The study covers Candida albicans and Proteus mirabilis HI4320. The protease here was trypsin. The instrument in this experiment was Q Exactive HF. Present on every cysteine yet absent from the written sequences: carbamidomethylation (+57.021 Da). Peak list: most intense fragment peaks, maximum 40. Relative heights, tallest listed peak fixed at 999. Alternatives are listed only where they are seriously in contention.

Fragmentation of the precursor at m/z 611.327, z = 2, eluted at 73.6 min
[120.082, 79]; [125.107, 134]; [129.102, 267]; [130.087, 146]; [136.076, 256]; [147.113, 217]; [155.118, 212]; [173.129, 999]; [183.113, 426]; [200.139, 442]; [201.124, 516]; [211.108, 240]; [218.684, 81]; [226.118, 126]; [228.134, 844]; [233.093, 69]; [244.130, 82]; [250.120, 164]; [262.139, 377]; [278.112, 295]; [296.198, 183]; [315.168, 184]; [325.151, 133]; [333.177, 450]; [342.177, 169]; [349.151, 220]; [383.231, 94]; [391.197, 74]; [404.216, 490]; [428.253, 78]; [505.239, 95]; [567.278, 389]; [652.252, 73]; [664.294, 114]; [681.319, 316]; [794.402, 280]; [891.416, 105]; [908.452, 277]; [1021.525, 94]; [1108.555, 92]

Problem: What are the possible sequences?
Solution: LSLNLNYAADK
How sure: 99%

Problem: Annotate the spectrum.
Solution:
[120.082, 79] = none; [125.107, 134] = none; [129.102, 267] = y(1)-18; [130.087, 146] = y(1)-17; [136.076, 256] = imm(Y); [147.113, 217] = y(1); [155.118, 212] = none; [173.129, 999] = a(2); [183.113, 426] = b(2)-18; [200.139, 442] = internal LN-28; [201.124, 516] = b(2); [211.108, 240] = none; [218.684, 81] = none; [226.118, 126] = none; [228.134, 844] = internal LN; [233.093, 69] = none; [244.130, 82] = y(2)-18; [250.120, 164] = internal NY-28; [262.139, 377] = y(2); [278.112, 295] = internal NY; [296.198, 183] = b(3)-18; [315.168, 184] = y(3)-18; [325.151, 133] = none; [333.177, 450] = y(3); [342.177, 169] = internal NLN; [349.151, 220] = internal NYA; [383.231, 94] = none; [391.197, 74] = internal LNY; [404.216, 490] = y(4); [428.253, 78] = b(4); [505.239, 95] = internal NLNY; [567.278, 389] = y(5); [652.252, 73] = none; [664.294, 114] = y(6)-17; [681.319, 316] = y(6); [794.402, 280] = y(7); [891.416, 105] = y(8)-17; [908.452, 277] = y(8); [1021.525, 94] = y(9); [1108.555, 92] = y(10)

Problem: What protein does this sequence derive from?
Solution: Exported protein (PMI1297, B4EVY8, Proteus mirabilis), residues 475 to 485.

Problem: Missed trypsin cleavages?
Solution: None were missed.

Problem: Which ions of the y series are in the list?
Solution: y1, y2, y3, y4, y5, y6, y7, y8, y9 and y10.

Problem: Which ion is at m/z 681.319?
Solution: m/z 681.319 is identified as y(6), representing the last 6 residues (NYAADK), charge 1+.